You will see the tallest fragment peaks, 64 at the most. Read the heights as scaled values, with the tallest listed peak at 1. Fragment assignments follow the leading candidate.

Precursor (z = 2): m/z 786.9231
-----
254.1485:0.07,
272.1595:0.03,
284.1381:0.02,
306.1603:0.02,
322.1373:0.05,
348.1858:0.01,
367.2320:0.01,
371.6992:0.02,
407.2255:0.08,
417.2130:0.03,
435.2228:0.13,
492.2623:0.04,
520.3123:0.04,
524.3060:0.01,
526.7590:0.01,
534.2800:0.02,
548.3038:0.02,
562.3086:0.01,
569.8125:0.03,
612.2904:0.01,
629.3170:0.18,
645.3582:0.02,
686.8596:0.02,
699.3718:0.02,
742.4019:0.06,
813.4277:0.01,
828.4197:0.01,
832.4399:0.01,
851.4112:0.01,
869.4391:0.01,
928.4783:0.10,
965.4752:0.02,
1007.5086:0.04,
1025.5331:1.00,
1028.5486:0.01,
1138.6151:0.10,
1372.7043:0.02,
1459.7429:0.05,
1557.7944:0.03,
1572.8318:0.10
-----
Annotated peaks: {"254.1485": "b(3)-18", "272.1595": "b(3)", "284.1381": "internal PW", "306.1603": "y(2)", "322.1373": "internal SAY", "371.6992": "y(6)^2", "407.2255": "a(4)", "417.2130": "b(4)-18", "435.2228": "b(4)", "492.2623": "y(4)", "520.3123": "a(5)", "534.2800": "internal PWIH", "548.3038": "b(5)", "569.8125": "y(9)^2", "612.2904": "y(5)-17", "629.3170": "y(5)", "645.3582": "b(6)", "686.8596": "y(11)^2", "742.4019": "y(6)", "813.4277": "b(7)-18", "928.4783": "y(7)", "1007.5086": "y(8)-18", "1025.5331": "y(8)", "1138.6151": "y(9)", "1372.7043": "y(11)", "1459.7429": "y(12)", "1572.8318": "prec"}
Candidates:
* ISAYLPWIHSVMR [99%]
Modifications: none; Molecular formula: C74H113N19O17S; Theoretical neutral mass: 1571.8283 Da; Matched intensity: 93%

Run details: Enzyme used for proteolysis: trypsin. Instrument of acquisition: timsTOF Pro.